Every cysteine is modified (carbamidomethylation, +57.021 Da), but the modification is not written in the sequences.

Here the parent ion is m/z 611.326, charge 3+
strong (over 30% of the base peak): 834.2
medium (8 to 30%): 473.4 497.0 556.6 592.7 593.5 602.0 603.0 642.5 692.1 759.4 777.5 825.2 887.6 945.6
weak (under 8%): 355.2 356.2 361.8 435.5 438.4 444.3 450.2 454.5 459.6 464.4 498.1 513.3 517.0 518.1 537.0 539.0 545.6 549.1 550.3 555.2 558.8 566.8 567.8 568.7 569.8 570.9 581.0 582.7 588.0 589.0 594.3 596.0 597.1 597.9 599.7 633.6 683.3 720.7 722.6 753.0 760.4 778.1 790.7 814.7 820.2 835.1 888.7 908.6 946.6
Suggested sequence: SVKEDLSWPGLAVGNLF, very strong
Modifications: none
Source protein: Renin receptor (ATP6AP2, O75787)
Protein's organism: Homo sapiens
Explained peaks:
y4: 450.2
y8: 790.7
y9: 887.6
b4: 444.3
b7: 759.4
b8: 945.6
b8(2+): 473.4
b12(2+): 642.5
b13(2+): 692.1
b15(2+): 777.5
b16(2+): 834.2
b16-H2O(2+): 825.2
b7+i: 760.4
y9+i: 888.7
b8+i: 946.6

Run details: The sample material stems from Homo sapiens. The sample: strain: Expi293F; material: purified protein from PI-PLC-released cell supernatant; genotype: transient expression of HA-NTNG2; extract: HA affinity purification, in-gel chymotrypsin digest. enzyme=chymotrypsin. Data acquired on LTQ Orbitrap Velos. Fragments were measured at unit resolution, so match them within 0.5 m/z.